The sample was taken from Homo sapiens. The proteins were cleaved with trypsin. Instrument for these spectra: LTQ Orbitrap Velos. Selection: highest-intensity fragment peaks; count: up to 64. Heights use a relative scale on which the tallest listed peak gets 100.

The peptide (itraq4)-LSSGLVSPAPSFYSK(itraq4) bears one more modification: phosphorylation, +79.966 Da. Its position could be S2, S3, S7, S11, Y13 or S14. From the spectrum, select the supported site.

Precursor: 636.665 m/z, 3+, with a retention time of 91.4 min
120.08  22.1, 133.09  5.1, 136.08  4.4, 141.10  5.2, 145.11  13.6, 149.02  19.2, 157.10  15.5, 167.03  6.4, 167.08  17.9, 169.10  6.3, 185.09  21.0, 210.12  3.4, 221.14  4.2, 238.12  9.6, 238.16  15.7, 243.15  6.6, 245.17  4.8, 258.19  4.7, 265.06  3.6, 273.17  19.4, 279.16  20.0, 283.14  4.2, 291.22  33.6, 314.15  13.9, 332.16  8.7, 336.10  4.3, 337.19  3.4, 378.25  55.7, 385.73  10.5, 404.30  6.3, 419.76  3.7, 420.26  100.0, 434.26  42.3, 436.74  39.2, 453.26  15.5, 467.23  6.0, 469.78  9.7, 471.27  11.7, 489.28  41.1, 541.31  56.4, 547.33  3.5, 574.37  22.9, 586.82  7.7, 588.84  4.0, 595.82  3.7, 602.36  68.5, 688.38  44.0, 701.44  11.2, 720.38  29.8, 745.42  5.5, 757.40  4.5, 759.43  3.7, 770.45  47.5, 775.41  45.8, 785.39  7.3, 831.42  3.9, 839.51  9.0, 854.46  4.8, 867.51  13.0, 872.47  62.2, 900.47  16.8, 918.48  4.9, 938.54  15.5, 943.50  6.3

The modification lies on S7, hence (itraq4)-LSSGLVS(ph)PAPSFYSK(itraq4). Fits S7, not S3: b(4) at 489.28, b(5) at 602.36 and b(6) at 701.44. Placement on S7 fits y(6)++ at 436.74, y(5) at 775.41 and y(6) at 872.47; placement on S11 does not. Agreement with b(4) at 489.28, b(5) at 602.36 and b(6) at 701.44 is found for S7 but not for S2.

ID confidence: firm, 99%
Identified fragments: b(5) = 602.36, y(6) = 872.47, y(3) = 541.31, y(2) = 378.25, b(7)-H3PO4 = 770.45, y(5) = 775.41, y(4) = 688.38, b(4) = 489.28, y(6)++ = 436.74, y(1) = 291.22, a(5) = 574.37, Imm-F = 120.08, internal PS = 185.09, internal PS-H2O = 167.08, internal PS-CO = 157.10, b(9)-H3PO4 = 938.54, internal PSF-H2O = 314.15, tag ion = 145.11, b(8)-H3PO4 = 867.51, b(4)-H2O = 471.27, b(6) = 701.44, internal PSF = 332.16, internal PA = 169.10, y(7) = 943.50, internal PA-CO = 141.10, y(6)-H2O = 854.46, b(1) = 258.19, y(5)-H2O = 757.40, Imm-Y = 136.08, internal S(ph)PA = 336.10, internal S(ph)P = 265.06